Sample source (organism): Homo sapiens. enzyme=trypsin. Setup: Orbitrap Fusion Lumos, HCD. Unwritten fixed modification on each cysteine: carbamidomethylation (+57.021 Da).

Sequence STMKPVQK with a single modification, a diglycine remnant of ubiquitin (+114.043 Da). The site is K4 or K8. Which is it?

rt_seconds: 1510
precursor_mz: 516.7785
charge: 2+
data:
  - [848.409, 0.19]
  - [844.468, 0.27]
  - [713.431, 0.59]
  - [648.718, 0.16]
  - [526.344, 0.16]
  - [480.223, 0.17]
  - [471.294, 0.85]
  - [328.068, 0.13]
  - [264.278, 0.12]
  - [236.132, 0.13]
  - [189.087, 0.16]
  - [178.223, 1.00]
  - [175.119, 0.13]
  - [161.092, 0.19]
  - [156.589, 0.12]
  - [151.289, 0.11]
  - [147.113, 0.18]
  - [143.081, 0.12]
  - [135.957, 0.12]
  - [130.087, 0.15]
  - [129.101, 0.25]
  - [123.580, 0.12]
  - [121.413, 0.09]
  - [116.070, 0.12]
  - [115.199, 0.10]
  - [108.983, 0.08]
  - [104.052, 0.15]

The modification resides on K4; written in full, STMK[GG]PVQK. K4 accounts for y1 at 147.113 and y4 at 471.294, which K8 cannot do.

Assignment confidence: very high
Matched peaks:
y4: 471.29
y5: 713.43
y6: 844.47
y1-H2O: 129.10
a2: 161.09
y1: 147.11
b2: 189.09
M immonium: 104.05
y1-NH3: 130.09